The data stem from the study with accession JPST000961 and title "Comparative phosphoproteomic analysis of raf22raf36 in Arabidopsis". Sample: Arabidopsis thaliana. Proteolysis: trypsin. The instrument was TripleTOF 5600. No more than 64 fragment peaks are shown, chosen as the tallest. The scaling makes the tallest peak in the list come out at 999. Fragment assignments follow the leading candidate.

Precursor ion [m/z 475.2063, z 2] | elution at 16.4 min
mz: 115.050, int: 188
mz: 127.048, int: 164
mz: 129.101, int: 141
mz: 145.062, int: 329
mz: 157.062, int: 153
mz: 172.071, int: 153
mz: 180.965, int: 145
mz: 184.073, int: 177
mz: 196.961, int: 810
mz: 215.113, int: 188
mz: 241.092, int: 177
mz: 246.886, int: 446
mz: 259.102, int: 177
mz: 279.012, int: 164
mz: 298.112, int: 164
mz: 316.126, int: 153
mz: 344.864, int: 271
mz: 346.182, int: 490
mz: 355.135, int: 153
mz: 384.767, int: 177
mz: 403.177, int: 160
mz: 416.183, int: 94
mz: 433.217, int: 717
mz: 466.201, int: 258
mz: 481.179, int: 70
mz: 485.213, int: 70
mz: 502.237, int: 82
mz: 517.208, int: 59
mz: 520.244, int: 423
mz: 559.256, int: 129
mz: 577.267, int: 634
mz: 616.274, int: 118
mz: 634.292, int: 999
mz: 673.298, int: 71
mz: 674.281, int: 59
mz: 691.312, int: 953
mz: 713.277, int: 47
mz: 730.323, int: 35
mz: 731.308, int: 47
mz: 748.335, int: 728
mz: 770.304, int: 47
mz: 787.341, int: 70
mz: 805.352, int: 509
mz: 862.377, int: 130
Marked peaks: y6 = 520.244, y7 = 577.267, y8 = 634.292, y9 = 691.312, y10 = 748.335, y11 = 805.352, y11^2 = 403.177, b2 = 145.062, b4 = 259.102, b5 = 316.126, y2-17 = 215.113, y6-18 = 502.237, y7-18 = 559.256, y8-18 = 616.274, y9-18 = 673.298, y9-17 = 674.281, y10-18 = 730.323, y10-17 = 731.308, y11-18 = 787.341, b2-18 = 127.048, b3-18 = 184.073, b4-18 = 241.092, b5-18 = 298.112, b6-18 = 355.135, parent-18^2 = 466.201, int. GG = 115.050, int. GGG = 172.071
Best hit: GSGGGGGGSSGGR [high, 99%]
Elemental formula: C33H56N16O17 | Error: -3.0 ppm | Cleavages seen: 6 of 12 | Protein: Keratin, type II cytoskeletal 1 (KRT1, P04264) | Taxon: Homo sapiens | Termini: one end was not made by the enzyme | Order not shown by the fragments: G1-S2, G8-R13